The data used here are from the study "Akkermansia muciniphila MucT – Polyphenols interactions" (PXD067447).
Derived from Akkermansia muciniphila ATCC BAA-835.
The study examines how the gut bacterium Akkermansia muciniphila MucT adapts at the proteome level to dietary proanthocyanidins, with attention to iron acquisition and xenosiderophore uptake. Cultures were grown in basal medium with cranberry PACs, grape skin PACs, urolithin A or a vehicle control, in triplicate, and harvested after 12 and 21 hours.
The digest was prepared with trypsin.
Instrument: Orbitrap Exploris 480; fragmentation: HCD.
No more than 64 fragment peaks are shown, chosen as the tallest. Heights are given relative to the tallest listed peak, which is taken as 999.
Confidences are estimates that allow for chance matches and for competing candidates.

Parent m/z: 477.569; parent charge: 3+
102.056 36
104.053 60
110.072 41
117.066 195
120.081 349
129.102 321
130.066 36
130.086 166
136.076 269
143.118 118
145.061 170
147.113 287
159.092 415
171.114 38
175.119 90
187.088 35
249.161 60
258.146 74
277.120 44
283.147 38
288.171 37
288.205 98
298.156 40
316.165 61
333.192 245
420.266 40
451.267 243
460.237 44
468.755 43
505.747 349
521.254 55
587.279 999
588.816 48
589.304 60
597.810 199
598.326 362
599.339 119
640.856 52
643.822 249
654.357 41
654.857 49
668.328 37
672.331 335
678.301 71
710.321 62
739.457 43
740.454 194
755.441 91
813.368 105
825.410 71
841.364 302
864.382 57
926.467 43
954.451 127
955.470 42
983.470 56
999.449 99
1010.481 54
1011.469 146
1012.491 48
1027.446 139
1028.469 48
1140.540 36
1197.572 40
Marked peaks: 147.11 y1 +K, 333.19 y2 +W, 521.25 y4 +GM, 668.33 y5 +F, 1010.48 y8 +GRE, 505.75 y8^2, 587.28 y9^2 +Y, 643.82 y10^2 +L, 672.33 y11^2 +G, 145.06 b2 +SG, 258.15 b3 +L, 129.10 y1-H2O, 130.09 y1-NH3, 316.17 y2-NH3, 117.07 a2, 143.12 internal-GL-CO, 171.11 internal-GL, 277.12 internal-EF, 102.06 E immonium, 104.05 M immonium, 120.08 F immonium, 136.08 Y immonium, 159.09 W immonium
Assignment: SGLYGREFGMWK
Certainty: 0.99
Modified residues: none
Share of listed intensity explained: 58%
Species: Akkermansia muciniphila
Observed mass: 1429.685 Da